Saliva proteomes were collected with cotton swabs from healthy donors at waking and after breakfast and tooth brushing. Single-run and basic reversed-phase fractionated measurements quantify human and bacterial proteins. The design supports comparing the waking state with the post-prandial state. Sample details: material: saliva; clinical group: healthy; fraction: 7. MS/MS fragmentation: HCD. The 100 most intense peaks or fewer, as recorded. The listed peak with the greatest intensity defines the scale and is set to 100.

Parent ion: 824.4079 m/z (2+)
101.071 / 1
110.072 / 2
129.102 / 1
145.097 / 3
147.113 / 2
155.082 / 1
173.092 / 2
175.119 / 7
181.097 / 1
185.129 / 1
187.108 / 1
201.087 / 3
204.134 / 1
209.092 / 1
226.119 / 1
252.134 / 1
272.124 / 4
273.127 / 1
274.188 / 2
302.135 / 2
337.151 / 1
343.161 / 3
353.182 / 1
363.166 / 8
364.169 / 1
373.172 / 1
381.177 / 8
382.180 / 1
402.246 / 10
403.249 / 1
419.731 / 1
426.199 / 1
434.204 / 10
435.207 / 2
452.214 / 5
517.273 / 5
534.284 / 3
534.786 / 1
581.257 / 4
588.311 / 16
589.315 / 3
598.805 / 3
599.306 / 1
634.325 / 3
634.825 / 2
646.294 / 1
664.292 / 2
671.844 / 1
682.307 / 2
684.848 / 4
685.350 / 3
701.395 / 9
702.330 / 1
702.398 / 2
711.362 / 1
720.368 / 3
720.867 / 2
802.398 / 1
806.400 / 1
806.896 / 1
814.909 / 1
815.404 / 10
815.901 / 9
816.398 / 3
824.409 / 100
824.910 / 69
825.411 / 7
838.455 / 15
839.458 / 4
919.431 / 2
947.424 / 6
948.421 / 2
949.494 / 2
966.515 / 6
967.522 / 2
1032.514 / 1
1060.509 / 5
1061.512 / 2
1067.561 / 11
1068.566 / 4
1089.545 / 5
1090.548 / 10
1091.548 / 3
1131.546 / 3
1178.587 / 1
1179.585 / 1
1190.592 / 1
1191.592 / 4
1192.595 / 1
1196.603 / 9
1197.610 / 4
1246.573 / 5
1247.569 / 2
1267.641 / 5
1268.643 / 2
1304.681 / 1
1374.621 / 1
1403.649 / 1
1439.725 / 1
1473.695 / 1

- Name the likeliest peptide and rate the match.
  [Gln->pyro-Glu]-QPATAETQHIADQVR (confidence 0.99)

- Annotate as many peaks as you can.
  101.071  imm Q
110.072  imm H
145.097  int AT-CO
155.082  int AT-H2O
173.092  int AT
175.119  y1
181.097  a2
185.129  int IA
201.087  int AE
209.092  b2
252.134  a3
274.188  y2
302.135  int TAE
343.161  int DQV
353.182  a4
363.166  b4-H2O
364.169  b4-H2O iso1
373.172  int ATAE
381.177  b4
382.180  b4 iso1
402.246  y3
403.249  y3 iso1
419.731  y7^2
434.204  b5-H2O
435.207  b5-H2O iso1
452.214  b5
517.273  y4
534.284  y9^2
534.786  y9^2 iso1
581.257  b6
588.311  y5
589.315  y5 iso1
598.805  y10^2
599.306  y10^2 iso1
634.325  y11^2
634.825  y11^2 iso1
664.292  b7-H2O
682.307  b7
684.848  y12^2
685.350  y12^2 iso1
701.395  y6
702.398  y6 iso1
711.362  y13-H2O^2
720.368  y13^2
720.867  y13^2 iso1
815.404  prec-H2O^2
815.901  prec-H2O^2 iso1
816.398  prec-H2O^2 iso2
824.409  prec^2
824.910  prec^2 iso1
825.411  prec^2 iso2
838.455  y7
839.458  y7 iso1
919.431  a9
947.424  b9
948.421  b9 iso1
949.494  y8-NH3
966.515  y8
967.522  y8 iso1
1032.514  a10
1060.509  b10
1061.512  b10 iso1
1067.561  y9
1068.566  y9 iso1
1131.546  b11
1178.587  y10-H2O
1179.585  y10-H2O iso1
1196.603  y10
1197.610  y10 iso1
1246.573  b12
1247.569  b12 iso1
1267.641  y11
1268.643  y11 iso1
1374.621  b13
1439.725  y13
1473.695  b14

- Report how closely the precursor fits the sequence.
  The error is 0.0 ppm, given a calculated m/z of 824.4079.

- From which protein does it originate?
  Cystatin-B (CSTB, P04080), residues 10 to 24.

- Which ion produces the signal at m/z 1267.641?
  The peak at m/z 1267.641 is y11: the last 11 residues (AETQHIADQVR), charge 1+.